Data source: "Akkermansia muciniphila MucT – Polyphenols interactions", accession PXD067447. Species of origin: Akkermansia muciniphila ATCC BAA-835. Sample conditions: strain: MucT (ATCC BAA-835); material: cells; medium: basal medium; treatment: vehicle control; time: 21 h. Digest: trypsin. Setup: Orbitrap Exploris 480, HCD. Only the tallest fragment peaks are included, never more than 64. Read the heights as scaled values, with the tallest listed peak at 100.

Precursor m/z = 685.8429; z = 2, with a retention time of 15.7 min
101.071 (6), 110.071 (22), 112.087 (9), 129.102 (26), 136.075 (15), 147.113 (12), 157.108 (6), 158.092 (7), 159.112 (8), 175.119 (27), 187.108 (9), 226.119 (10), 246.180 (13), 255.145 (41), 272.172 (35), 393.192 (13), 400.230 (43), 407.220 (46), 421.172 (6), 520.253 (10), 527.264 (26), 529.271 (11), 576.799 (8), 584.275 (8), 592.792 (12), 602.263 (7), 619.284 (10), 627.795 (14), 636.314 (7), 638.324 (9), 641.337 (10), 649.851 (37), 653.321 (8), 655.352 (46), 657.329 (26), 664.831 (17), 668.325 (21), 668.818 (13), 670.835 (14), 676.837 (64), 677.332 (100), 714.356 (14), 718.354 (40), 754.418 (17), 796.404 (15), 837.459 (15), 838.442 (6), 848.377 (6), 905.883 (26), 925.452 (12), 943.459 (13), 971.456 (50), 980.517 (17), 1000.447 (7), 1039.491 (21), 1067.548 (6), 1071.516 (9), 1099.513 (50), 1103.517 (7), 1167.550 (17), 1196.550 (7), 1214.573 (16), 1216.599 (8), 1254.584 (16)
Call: VSGANERQEQPR
Certainty: 99%
Close rivals: none close
Modifications: none
Elemental formula: C54H91N21O21
Calculated mass: 1369.6698 Da
Precursor error: +1.0 ppm
Backbone bonds with an ion: 8 of 11
Protein: RNP-1 like RNA-binding protein (Amuc_0967, B2UQR4)
Protein positions: 172-183
Taxon: Akkermansia muciniphila
Measured neutral mass: 1369.671 Da
Peptide ends: one end was not made by the enzyme
Explained peaks:
| m/z | ion |
|---|---|
| 101.071 | immonium Q |
| 112.087 | immonium R-17 |
| 157.108 | y1-18 |
| 158.092 | y1-17 |
| 159.112 | a2 |
| 175.119 | y1 |
| 187.108 | b2 |
| 226.119 | b3-18 |
| 255.145 | y2-17 |
| 272.172 | y2 |
| 400.230 | y3 |
| 407.220 | y6^2 |
| 520.253 | y8-17^2 |
| 529.271 | y4 |
| 584.275 | y10-17^2 |
| 592.792 | y10^2 |
| 627.795 | y11-17^2 |
| 636.314 | y11^2 |
| 657.329 | y5 |
| 676.837 | precursor-18^2 |
| 677.332 | precursor-17^2 |
| 714.356 | b7 |
| 796.404 | y6-17 |
| 925.452 | y7-17 |
| 943.459 | a9 |
| 971.456 | b9 |
| 1039.491 | y8-17 |
| 1071.516 | a10 |
| 1099.513 | b10 |
| 1167.550 | y10-17 |
| 1254.584 | y11-17 |